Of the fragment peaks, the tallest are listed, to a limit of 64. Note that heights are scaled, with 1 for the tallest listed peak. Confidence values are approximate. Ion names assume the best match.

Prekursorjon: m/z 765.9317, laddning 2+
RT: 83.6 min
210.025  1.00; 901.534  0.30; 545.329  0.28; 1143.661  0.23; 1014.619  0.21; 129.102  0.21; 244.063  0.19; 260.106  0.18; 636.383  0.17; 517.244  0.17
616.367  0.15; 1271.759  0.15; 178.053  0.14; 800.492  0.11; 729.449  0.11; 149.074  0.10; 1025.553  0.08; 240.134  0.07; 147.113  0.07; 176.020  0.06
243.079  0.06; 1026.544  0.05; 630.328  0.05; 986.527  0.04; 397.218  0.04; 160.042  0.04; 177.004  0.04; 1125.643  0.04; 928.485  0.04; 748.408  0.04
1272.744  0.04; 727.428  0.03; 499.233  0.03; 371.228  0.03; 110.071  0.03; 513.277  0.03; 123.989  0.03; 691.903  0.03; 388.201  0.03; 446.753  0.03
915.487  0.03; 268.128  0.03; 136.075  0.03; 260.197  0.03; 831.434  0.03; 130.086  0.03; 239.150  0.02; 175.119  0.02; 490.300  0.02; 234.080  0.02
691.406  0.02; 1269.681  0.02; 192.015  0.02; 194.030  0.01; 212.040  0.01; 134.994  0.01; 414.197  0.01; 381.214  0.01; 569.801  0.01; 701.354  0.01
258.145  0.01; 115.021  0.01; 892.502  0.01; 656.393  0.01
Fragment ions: 147.11 -> y1+; 260.20 -> y2+; 545.33 -> y5+; 616.37 -> y6+; 729.45 -> y7+; 800.49 -> y8+; 901.53 -> y9+; 1014.62 -> y10+; 1143.66 -> y11+; 1271.76 -> y12+; 636.38 -> y12++; 260.11 -> b2+; 388.20 -> b3+; 517.24 -> b4+; 630.33 -> b5+; 986.53 -> b9+; 129.10 -> y1-H2O+; 130.09 -> y1-NH3+; 1125.64 -> y11-H2O+; 691.41 -> y13-H2O++; 691.90 -> y13-NH3++; 243.08 -> b2-NH3+; 499.23 -> b4-H2O+; 240.13 -> KE-H2O internal; 258.15 -> KE internal; 371.23 -> KEI internal
Suggested sequence: MQKEITALAPSTIK
Confidence: 99%
Modifications: none; Calculated mass: 1529.8487 Da; Precursor mass error: +0.1 ppm; Share of listed intensity explained: 54%; Bonds covered: 10 of 13; Observed mass: 1529.849 Da; Stretches of unproven order: M1-Q2, P10-T12

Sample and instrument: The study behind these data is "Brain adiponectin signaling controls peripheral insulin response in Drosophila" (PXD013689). The sample was prepared from Drosophila melanogaster. The sample: material: whole larvae lysate; extract: anti-Myc immunoprecipitation. enzyme=trypsin. Measurements were performed with Q Exactive as the instrument.